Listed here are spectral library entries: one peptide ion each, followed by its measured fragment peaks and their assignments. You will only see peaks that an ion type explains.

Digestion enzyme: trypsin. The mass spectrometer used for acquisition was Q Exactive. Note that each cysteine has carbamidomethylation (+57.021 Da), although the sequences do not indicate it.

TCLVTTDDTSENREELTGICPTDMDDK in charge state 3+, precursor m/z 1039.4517
234.091: 88 a2
246.127: 56 int. CL-CO
262.086: 650 b2
262.140: 205 y2
274.122: 48 int. CL
314.135: 47 int. PTD
375.170: 539 b3
377.167: 99 y3
446.243: 48 a4
474.238: 93 b4
508.208: 261 y4
560.203: 92 int. PTDMD
623.235: 135 y5
675.229: 117 int. PTDMDD
724.286: 50 y6
803.324: 93 y7-H2O
821.335: 680 y7
963.356: 53 y8-H2O
964.346: 99 y8-NH3
981.366: 497 y8
1151.469: 248 y10
1252.521: 222 y11
1322.057: 82 y23²⁺
1347.583: 45 y12-H2O
1365.607: 109 y12
1893.834: 130 y16
2109.924: 70 y18
2210.962: 257 y19
2325.987: 234 y20
2441.015: 264 y21
2542.062: 356 y22
2625.102: 110 y23-H2O
2643.107: 1000 y23
2724.184: 102 y24-H2O
2742.175: 468 y24
2837.250: 57 y25-H2O
Confidence in the match: 0.99

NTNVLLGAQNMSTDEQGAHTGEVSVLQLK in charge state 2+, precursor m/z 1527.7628
216.098: 577 b2
242.150: 104 int. LQ
260.197: 85 y2
315.166: 100 int. TNV
327.203: 118 int. NVL
330.141: 285 b3
370.245: 113 y3-H2O
371.229: 103 y3-NH3
388.256: 156 y3
401.214: 151 a4
412.182: 101 b4-NH3
429.210: 886 b4
501.340: 311 y4
514.300: 71 a5
525.266: 198 b5-NH3
542.294: 329 b5
600.409: 108 y5
638.350: 136 b6-NH3
655.380: 136 b6
687.440: 344 y6
695.373: 102 b7-NH3
712.401: 73 b7
766.412: 138 b8-NH3
783.437: 88 b8
786.507: 173 y7
972.571: 265 y9
1073.621: 460 y10
1210.677: 589 y11
1281.709: 103 y12
1338.741: 432 y13
1449.777: 159 y14-NH3
1466.790: 107 y14
1577.820: 96 y15-H2O
1595.836: 467 y15
1710.875: 220 y16
1811.921: 242 y17
1898.946: 536 y18
2126.023: 108 y20-H2O
2343.138: 77 y22
2368.086: 71 b23
2382.130: 255 y23-H2O
2400.139: 1000 y23
2513.219: 610 y24
3054.511: 722 precursor
Confidence in the match: 0.99

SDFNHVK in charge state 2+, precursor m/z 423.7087
60.045: 745 a1
72.082: 338 imm. V
84.081: 825 imm. K-NH3
87.056: 48 imm. N
88.040: 41 imm. D
110.072: 643 imm. H
120.081: 603 imm. F
129.102: 1000 y1-H2O
147.113: 419 y1
175.071: 338 a2
203.066: 305 b2
246.181: 72 y2
322.680: 168 y5²⁺
351.177: 101 int. NHV
383.241: 167 y3
399.177: 464 int. FNH
480.258: 55 y4-NH3
497.284: 367 y4
498.247: 78 int. FNHV
514.205: 52 int. DFNH
644.350: 460 y5
759.382: 90 y6
Confidence in the match: 0.99

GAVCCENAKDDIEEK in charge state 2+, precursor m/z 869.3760
129.067: 30 b2
129.102: 224 y1-H2O
130.087: 63 y1-NH3
133.043: 243 imm. C(cam)
147.113: 131 y1
228.135: 218 b3
258.145: 289 y2-H2O
260.107: 74 int. VC
276.156: 281 y2
290.081: 35 int. CE
321.069: 90 int. CC
387.188: 225 y3-H2O
404.123: 43 int. CEN
405.199: 149 y3
450.113: 58 int. CCE
518.283: 169 y4
564.153: 51 int. CCEN
633.309: 198 y5
730.326: 49 y6-H2O
748.337: 320 y6
805.340: 91 y13²⁺
876.432: 191 y7
947.475: 61 y8
1061.508: 294 y9
1190.556: 79 y10
1220.467: 260 b11
1350.588: 215 y11
1493.585: 73 y12-NH3
1510.606: 1000 y12
Confidence in the match: 0.99